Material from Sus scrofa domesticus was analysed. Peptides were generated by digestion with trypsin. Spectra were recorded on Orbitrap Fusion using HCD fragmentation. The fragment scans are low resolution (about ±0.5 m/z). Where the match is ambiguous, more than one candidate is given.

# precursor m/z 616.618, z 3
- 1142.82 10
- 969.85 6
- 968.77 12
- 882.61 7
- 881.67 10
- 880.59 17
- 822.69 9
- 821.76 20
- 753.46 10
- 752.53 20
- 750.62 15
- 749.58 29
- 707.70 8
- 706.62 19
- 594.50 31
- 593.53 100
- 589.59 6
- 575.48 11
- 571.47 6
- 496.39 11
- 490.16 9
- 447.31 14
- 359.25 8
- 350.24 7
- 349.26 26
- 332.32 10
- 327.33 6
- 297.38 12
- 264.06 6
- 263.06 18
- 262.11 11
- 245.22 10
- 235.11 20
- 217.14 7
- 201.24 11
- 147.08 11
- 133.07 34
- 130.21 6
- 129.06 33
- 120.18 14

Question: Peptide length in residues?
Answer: It contains 15 residues.

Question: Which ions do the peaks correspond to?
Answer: 147.08 = y1 +K; 262.11 = y2 +D; 349.26 = y3 +S; 496.39 = y4 +F; 593.53 = y5 +P; 297.38 = y5^2; 706.62 = y6 +I; 821.76 = y7 +D; 968.77 = y8 +F; 589.59 = b5; 749.58 = b6 +C(cam); 880.59 = b7 +M; 1142.82 = b9 +FD; 332.32 = y3-NH3; 575.48 = y5-H2O; 571.47 = b5-H2O; 120.18 = imm(F); 350.24 = y3 iso1; 594.50 = y5 iso1; 707.70 = y6 iso1; 822.69 = y7 iso1; 881.67 = b7 iso1; 969.85 = y8 iso1

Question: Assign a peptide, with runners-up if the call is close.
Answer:
* DFKPTC(cam)MFDIPFSDK (99%)

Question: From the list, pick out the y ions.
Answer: y1, y2, y3, y4, y5, y6, y7 and y8.